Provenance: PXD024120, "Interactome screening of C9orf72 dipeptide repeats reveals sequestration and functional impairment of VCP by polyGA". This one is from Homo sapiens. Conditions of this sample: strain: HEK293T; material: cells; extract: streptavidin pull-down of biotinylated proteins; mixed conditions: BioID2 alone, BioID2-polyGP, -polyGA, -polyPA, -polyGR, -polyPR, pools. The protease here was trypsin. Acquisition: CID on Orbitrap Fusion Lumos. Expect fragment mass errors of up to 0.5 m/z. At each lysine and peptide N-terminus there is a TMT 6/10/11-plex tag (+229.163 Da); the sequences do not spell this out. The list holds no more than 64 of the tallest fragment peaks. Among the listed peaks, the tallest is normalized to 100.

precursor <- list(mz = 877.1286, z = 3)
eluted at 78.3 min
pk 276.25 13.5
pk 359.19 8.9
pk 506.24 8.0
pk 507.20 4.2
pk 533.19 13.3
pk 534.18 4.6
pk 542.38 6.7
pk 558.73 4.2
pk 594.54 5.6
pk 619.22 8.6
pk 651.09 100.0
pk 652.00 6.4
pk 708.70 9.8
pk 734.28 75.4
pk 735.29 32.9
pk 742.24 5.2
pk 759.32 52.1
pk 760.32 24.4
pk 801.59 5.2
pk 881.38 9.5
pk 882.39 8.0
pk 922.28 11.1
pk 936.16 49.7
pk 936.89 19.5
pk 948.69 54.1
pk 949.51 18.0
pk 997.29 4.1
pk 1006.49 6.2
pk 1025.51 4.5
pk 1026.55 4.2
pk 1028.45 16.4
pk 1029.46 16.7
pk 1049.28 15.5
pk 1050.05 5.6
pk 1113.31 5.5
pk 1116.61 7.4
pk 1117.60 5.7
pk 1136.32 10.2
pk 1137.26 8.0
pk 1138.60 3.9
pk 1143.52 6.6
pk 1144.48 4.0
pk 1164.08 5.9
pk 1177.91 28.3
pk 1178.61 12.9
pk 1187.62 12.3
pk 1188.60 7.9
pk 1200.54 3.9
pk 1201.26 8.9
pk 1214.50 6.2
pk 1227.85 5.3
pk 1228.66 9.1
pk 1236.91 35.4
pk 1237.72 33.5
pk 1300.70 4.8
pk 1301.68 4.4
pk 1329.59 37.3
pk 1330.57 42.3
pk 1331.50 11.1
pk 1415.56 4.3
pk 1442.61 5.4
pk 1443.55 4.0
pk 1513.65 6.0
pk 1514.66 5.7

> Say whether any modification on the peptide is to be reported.
No, there is none to report.

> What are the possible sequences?
EFLDFFWDIAKPEQETR
Estimated confidence: very strong, 99%
Other contenders: n/a

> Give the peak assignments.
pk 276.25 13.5 y2
pk 359.19 8.9 b1
pk 506.24 8.0 b2
pk 507.20 4.2 ?
pk 533.19 13.3 y4
pk 534.18 4.6 y4 isotope
pk 542.38 6.7 ?
pk 558.73 4.2 y7++
pk 594.54 5.6 y8++
pk 619.22 8.6 b3
pk 651.09 100.0 y9++
pk 652.00 6.4 ?
pk 708.70 9.8 y10++ or y15+++
pk 734.28 75.4 b4
pk 735.29 32.9 b4 isotope
pk 742.24 5.2 y6-NH3
pk 759.32 52.1 y6
pk 760.32 24.4 y6 isotope
pk 801.59 5.2 y11++
pk 881.38 9.5 b5
pk 882.39 8.0 ?
pk 922.28 11.1 ?
pk 936.16 49.7 b11++
pk 936.89 19.5 ?
pk 948.69 54.1 y13++
pk 949.51 18.0 ?
pk 997.29 4.1 ?
pk 1006.49 6.2 y14++
pk 1025.51 4.5 ?
pk 1026.55 4.2 ?
pk 1028.45 16.4 b6
pk 1029.46 16.7 ?
pk 1049.28 15.5 b13++
pk 1050.05 5.6 ?
pk 1113.31 5.5 b14++
pk 1116.61 7.4 y7
pk 1117.60 5.7 y7 isotope
pk 1136.32 10.2 y16++
pk 1137.26 8.0 ?
pk 1138.60 3.9 ?
pk 1143.52 6.6 ?
pk 1144.48 4.0 ?
pk 1164.08 5.9 ?
pk 1177.91 28.3 b15++
pk 1178.61 12.9 ?
pk 1187.62 12.3 y8
pk 1188.60 7.9 y8 isotope
pk 1200.54 3.9 ?
pk 1201.26 8.9 ?
pk 1214.50 6.2 b7
pk 1227.85 5.3 ?
pk 1228.66 9.1 ?
pk 1236.91 35.4 ?
pk 1237.72 33.5 ?
pk 1300.70 4.8 y9
pk 1301.68 4.4 y9 isotope
pk 1329.59 37.3 b8
pk 1330.57 42.3 ?
pk 1331.50 11.1 ?
pk 1415.56 4.3 ?
pk 1442.61 5.4 b9
pk 1443.55 4.0 b9 isotope
pk 1513.65 6.0 b10
pk 1514.66 5.7 b10 isotope